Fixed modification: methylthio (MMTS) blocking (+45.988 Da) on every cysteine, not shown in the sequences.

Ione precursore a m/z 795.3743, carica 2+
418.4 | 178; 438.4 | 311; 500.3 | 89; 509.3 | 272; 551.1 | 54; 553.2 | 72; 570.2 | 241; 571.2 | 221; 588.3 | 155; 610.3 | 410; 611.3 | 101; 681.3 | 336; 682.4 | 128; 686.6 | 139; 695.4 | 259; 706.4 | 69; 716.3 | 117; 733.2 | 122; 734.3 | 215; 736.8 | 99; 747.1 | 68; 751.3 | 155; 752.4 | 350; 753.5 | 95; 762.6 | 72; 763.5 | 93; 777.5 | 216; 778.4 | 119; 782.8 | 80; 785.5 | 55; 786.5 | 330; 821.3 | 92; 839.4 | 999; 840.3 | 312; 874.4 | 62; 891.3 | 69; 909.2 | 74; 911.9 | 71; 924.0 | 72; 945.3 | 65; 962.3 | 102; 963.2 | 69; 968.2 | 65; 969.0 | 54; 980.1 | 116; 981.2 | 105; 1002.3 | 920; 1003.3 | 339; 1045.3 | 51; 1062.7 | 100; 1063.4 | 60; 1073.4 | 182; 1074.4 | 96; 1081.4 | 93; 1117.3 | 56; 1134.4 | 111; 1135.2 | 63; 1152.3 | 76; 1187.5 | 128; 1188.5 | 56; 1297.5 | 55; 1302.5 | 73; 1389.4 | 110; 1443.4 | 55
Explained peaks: 438.4: y3, 509.3: y4, 610.3: y5, 681.3: y6, 752.4: y7, 839.4: y8, 1002.3: y9, 1073.4: y10, 1187.5: y11, 1302.5: y12, 1389.4: y13, 695.4: y13++, 588.3: b6, 751.3: b7, 909.2: b9, 1081.4: b11, 1152.3: b12, 1443.4: b14, 500.3: b5-NH3, 570.2: b6-H2O, 733.2: b7-H2O, 891.3: b9-H2O, 962.3: b10-H2O, 1063.4: b11-H2O, 1134.4: b12-H2O, 1297.5: b13-H2O, 734.3: b7-NH3 or y7-H2O, 821.3: b8-NH3 or y8-H2O, 786.5: precursor-H2O++, 611.3: y5 M+1, 682.4: y6 M+1, 753.5: y7 M+1, 840.3: y8 M+1, 1003.3: y9 M+1, 1074.4: y10 M+1, 1135.2: b12-H2O M+1, 1188.5: y11 M+1
Best candidate: SLSDNAYSAATAYQK
Estimated probability: 99%
Mods: none
Theoretical neutral mass: 1588.7369 Da
Mass error: -1.8 ppm
Explained intensity: 75%
Protein match: Laminin subunit alpha (BEMITA_LOCUS2320, A0A9P0EZU2)
Organism: Bemisia tabaci
Observed mass: 1588.734 Da
Residues the ladder does not order: S1-L2, Y13-Q14

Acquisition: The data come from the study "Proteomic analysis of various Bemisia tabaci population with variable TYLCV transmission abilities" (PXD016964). Source species: Bemisia tabaci. Sample conditions: material: whole adult insects; medium: cotton seedlings. The protein sample was treated with trypsin for digestion. Data were collected on LTQ Orbitrap Velos. Low-resolution MS/MS; allow 0.5 m/z on fragment masses.